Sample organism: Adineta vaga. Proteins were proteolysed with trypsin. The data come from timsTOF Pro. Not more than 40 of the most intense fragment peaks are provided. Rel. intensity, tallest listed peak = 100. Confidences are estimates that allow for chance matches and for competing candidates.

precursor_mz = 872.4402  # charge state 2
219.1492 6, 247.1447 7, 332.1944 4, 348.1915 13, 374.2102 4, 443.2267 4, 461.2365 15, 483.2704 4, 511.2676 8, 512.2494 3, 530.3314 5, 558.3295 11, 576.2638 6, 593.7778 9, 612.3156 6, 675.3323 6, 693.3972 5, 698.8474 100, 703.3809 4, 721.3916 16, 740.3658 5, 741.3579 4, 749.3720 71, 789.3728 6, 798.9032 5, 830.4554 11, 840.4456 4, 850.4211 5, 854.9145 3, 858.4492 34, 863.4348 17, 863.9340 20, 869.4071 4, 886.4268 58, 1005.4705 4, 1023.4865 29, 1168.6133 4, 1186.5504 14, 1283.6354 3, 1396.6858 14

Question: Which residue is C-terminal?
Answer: Lysine, symbol K.

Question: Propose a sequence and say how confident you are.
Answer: FVTPIYHPNVDEQGK
Conf.: firm

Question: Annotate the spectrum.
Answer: 219.1492 [a2], 247.1447 [b2], 332.1944 [y3], 348.1915 [b3], 374.2102 [internal-PIY], 443.2267 [y4-H2O], 461.2365 [y4], 511.2676 [internal-PIYH], 512.2494 [y9^2], 530.3314 [a5], 558.3295 [b5], 576.2638 [y5], 593.7778 [y10^2], 675.3323 [y6], 693.3972 [a6], 698.8474 [y12^2], 703.3809 [b6-H2O], 721.3916 [b6], 740.3658 [y13-H2O^2], 749.3720 [y13^2], 789.3728 [y7], 798.9032 [y14^2], 830.4554 [a7], 840.4456 [b7-H2O], 858.4492 [b7], 863.4348 [p-H2O^2], 863.9340 [p-NH3^2], 869.4071 [y8-NH3], 886.4268 [y8], 1005.4705 [y9-H2O], 1023.4865 [y9], 1168.6133 [b10], 1186.5504 [y10], 1283.6354 [b11], 1396.6858 [y12]

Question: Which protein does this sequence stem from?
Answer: UBC core domain-containing protein (BJG266_LOCUS3385, A0A813QJ93, Adineta steineri), residues 93 to 107 (other genes whose proteins hold it: 1).

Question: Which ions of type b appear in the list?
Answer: b2, b3, b5, b6, b7, b10 and b11.